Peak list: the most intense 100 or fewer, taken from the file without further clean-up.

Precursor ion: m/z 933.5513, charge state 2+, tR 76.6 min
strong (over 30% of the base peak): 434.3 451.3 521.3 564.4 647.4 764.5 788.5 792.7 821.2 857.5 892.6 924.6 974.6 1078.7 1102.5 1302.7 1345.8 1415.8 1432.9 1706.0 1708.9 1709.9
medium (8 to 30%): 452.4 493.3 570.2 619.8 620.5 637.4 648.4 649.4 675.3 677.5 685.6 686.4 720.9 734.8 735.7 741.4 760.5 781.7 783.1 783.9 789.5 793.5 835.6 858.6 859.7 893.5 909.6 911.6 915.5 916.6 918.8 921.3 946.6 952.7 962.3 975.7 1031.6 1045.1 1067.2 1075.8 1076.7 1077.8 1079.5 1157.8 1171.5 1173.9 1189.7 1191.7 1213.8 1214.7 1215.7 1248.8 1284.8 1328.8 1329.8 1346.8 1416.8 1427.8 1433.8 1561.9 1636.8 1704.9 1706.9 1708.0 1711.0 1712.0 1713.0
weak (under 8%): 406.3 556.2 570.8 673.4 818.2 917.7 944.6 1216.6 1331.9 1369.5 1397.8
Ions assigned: a1 at 406.3 | b1 at 434.3 | y1 at 451.3 | y1 isotope at 452.4 | a2 at 493.3 | b2 at 521.3 | y2 at 564.4 | a4 at 647.4 | y10++ at 673.4 | b4 at 675.3 | y3 at 677.5 | a5 at 760.5 | y4 at 764.5 | b5 at 788.5 | b5 isotope at 789.5 | y5 at 835.6 | y6 at 892.6 | y6 isotope at 893.5 | parent-H2O++ at 924.6 | a6 at 946.6 | b6 at 974.6 | b6 isotope at 975.7 | b7 at 1031.6 | y7 at 1078.7 | y7 isotope at 1079.5 | b8 at 1102.5 | b9-H2O at 1171.5 | b9 at 1189.7 | y8 at 1191.7 | y9 at 1248.8 | b10-H2O at 1284.8 | b10 at 1302.7 | y10-NH3 at 1328.8 | y10-NH3 isotope at 1329.8 | y10 at 1345.8 | y10 isotope at 1346.8 | b11-H2O at 1397.8 | b11 at 1415.8 | b11 isotope at 1416.8 | y11 at 1432.9 | y11 isotope at 1433.8
Call: [TMTpro]-ESPGLWGASILK[TMTpro] (almost certain)
Modified residues: a TMTpro tag on the N-terminus and a TMTpro tag on K12
Formula: C74[13C]14H142N16[15N]4O23
Monoisotopic mass: 1865.0908 Da
Share of listed intensity explained: 56%
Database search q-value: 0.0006
Order taken from the database: none

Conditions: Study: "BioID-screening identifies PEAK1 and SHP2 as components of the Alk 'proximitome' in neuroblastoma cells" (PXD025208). Sample from Homo sapiens. Sample conditions: strain: neuroblastoma cell line expressing inducible ALK-BirA*; material: cells; extract: streptavidin pull-down of biotinylated proteins. Proteolysis: trypsin. Fragmentation by CID; spectra measured on Orbitrap Fusion Lumos. Fragment m/z values are accurate only to about 0.5.